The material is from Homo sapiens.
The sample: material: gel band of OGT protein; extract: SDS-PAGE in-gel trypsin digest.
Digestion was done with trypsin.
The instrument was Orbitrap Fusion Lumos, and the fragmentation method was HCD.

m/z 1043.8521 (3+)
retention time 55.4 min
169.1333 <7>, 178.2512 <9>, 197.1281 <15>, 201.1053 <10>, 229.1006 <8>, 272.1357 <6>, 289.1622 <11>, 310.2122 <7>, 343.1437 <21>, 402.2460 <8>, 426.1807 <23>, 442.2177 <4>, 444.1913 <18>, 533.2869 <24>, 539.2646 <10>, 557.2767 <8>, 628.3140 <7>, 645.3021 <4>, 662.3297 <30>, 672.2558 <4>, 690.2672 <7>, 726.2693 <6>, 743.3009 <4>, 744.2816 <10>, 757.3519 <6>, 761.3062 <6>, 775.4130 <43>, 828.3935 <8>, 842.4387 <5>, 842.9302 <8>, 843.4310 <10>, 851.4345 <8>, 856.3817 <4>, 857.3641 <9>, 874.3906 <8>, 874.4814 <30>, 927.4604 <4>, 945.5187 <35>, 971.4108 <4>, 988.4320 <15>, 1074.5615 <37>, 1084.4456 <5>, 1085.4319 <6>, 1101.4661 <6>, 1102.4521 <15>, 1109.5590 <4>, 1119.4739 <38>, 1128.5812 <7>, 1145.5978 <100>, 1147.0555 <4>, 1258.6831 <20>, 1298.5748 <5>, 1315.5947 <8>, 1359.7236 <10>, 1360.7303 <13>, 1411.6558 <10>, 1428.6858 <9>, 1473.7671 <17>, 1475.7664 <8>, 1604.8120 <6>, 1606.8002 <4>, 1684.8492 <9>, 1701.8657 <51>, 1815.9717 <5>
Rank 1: NADSSNTALNMPVIPMNTIAEAVIEMINR (99%)
Formula: C131H221N37O45S3 | Theoretical neutral mass: 3128.5304 Da | Error: +1.3 ppm | Intensity explained: 88% | Bond coverage: 20 of 28 | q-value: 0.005 | From protein: UDP-N-acetylglucosamine--peptide N-acetylglucosaminyltransferase 110 kDa subunit (OGT, O15294) | Organism: Homo sapiens | Neutral mass: 3128.534 Da | Stretches of unproven order: N1-T7, P12-V13, N28-R29
Interpreted peaks:
* 169.1333 = internal PV-CO
* 197.1281 = internal PV
* 201.1053 = internal MP-CO
* 229.1006 = internal MP
* 272.1357 = y2-NH3
* 289.1622 = y2
* 310.2122 = internal PVI
* 343.1437 = internal NMP
* 402.2460 = y3
* 444.1913 = internal PMNT
* 533.2869 = y4
* 557.2767 = internal PMNTI
* 628.3140 = internal PMNTIA
* 645.3021 = y5-NH3
* 662.3297 = y5
* 672.2558 = b7-H2O
* 690.2672 = b7
* 743.3009 = b8-H2O
* 744.2816 = b8-NH3
* 761.3062 = b8
* 775.4130 = y6
* 842.4387 = y15-H2O++
* 842.9302 = y15-NH3++
* 843.4310 = y15-NH3++ iso1
* 851.4345 = y15++
* 856.3817 = b9-H2O
* 857.3641 = b9-NH3
* 874.3906 = b9
* 874.4814 = y7
* 945.5187 = y8
* 971.4108 = b10-NH3
* 988.4320 = b10
* 1074.5615 = y9
* 1101.4661 = b11-H2O
* 1102.4521 = b11-NH3
* 1119.4739 = b11
* 1128.5812 = y20++
* 1145.5978 = y10
* 1258.6831 = y11
* 1298.5748 = b13-NH3
* 1315.5947 = b13
* 1359.7236 = y12
* 1360.7303 = y12 iso1
* 1411.6558 = b14-NH3
* 1428.6858 = b14
* 1473.7671 = y13
* 1604.8120 = y14
* 1684.8492 = y15-NH3
* 1701.8657 = y15